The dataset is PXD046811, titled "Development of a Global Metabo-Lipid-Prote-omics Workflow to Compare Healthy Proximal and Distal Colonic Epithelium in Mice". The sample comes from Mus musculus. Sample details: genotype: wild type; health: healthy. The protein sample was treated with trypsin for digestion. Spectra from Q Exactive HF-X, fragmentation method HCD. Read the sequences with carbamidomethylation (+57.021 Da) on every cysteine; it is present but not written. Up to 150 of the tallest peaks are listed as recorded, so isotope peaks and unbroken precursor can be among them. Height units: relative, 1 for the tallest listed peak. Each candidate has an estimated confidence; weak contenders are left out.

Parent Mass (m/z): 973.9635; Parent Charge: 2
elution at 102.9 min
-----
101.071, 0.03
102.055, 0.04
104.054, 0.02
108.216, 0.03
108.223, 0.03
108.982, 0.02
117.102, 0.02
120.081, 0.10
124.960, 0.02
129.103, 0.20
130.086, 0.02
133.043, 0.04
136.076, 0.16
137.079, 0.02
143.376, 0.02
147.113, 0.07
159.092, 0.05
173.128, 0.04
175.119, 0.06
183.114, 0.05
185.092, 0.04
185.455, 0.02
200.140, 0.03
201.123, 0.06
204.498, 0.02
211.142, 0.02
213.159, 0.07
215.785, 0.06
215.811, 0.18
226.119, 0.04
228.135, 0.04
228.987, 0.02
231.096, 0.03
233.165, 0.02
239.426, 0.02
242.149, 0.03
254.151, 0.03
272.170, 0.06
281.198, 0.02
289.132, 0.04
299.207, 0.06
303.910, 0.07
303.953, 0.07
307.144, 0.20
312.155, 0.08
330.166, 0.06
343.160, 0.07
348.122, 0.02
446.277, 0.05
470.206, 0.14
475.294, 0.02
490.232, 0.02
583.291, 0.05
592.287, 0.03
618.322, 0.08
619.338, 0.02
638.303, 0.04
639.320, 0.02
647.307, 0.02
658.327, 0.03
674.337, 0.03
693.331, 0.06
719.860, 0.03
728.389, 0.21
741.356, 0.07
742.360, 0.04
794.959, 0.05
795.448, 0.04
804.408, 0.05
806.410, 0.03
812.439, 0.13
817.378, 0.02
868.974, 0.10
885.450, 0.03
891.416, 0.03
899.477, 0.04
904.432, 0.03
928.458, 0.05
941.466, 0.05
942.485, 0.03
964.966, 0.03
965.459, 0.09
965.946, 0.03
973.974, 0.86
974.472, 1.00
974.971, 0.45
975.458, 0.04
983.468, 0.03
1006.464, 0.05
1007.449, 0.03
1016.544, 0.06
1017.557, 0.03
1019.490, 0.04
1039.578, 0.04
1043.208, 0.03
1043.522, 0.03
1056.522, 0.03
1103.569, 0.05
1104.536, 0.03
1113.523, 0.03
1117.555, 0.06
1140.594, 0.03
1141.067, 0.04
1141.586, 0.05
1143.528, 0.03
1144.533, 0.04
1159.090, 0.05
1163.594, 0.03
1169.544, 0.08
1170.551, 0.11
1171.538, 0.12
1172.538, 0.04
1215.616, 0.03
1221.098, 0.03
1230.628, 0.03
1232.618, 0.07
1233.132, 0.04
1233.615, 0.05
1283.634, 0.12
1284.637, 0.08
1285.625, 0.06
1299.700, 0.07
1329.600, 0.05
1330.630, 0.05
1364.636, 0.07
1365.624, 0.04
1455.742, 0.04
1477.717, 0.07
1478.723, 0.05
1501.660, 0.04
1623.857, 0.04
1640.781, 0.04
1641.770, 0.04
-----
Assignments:
y1: 147.113
y2: 307.144
y3: 470.206
y4: 583.291
y6: 741.356
y8: 941.466
y9: 1056.522
y10: 1143.528
y11: 1329.600
y13: 1501.660
b3: 299.207
b4: 446.277
b6: 618.322
b7: 804.408
b9: 1006.464
b12²⁺: 647.307
b13: 1364.636
b14: 1477.717
b15: 1640.781
y1-H2O: 129.103
y1-NH3: 130.086
y2-H2O: 289.132
b3-H2O: 281.198
b12-H2O²⁺: 638.303
p-H2O²⁺: 964.966
p-NH3²⁺: 965.459
p²⁺: 973.974
immonium F: 120.081
immonium C(cam): 133.043
immonium Y: 136.076
immonium W: 159.092
immonium Y isotope: 137.079
y6 isotope: 742.360
p²⁺ isotope: 974.472
p²⁺ 2nd isotope: 974.971
y10 isotope: 1144.533
b14 isotope: 1478.723
Top candidate: KGIFGDWSDSISALYCK (0.90)
Modifications: only the fixed ones; Molecular formula: C88H131N21O27S; Monoisotopic mass: 1945.9244 Da; Intensity explained: 50%; Cleavages seen: 12 of 16; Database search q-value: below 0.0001; Organism: Mus musculus; Precursor neutral mass: 1945.912 Da